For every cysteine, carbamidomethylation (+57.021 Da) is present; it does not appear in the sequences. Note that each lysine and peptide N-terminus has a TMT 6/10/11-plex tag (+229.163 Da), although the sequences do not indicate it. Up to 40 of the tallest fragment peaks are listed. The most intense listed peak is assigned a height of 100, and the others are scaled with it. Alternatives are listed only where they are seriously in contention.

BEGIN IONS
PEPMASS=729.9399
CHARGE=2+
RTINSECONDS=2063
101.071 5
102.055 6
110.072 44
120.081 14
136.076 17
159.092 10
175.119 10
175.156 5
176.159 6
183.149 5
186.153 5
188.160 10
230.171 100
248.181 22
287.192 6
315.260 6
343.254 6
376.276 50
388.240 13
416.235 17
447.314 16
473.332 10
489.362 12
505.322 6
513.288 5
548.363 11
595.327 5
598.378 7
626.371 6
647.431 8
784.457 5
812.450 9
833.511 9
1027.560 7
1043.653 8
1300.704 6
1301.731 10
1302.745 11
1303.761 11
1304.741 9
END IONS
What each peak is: imm E = 102.06, imm W = 159.09, intact tag = 230.17, b1 = 287.19, y1 = 376.28, a2 = 388.24, b2 = 416.24, y2 = 447.31, b3 = 513.29, y3 = 548.36, a4 = 598.38, b4 = 626.37, y4 = 647.43, a5 = 784.46, b5 = 812.45, y5 = 833.51, y7 = 1043.65
Match: GEPIWVTAK (firm, 99%)
PTMs: only the fixed ones
Molecular formula: C63[13C]8H113N13[15N]2O17
Calculated monoisotopic mass: 1457.8648 Da
Error: +0.3 ppm
Share of listed intensity explained: 54%
Cleavages seen: 8 of 8
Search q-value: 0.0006

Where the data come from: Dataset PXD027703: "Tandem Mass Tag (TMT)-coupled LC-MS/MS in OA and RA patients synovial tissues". Species: Homo sapiens. Conditions of this sample: run type: fraction series; material: synovial tissue; mixed groups: rheumatoid arthritis pools and osteoarthritis pools; extract: high pH reversed-phase peptide fraction. The peptides come from proteins digested with trypsin. Recorded with HCD fragmentation (instrument: Q Exactive).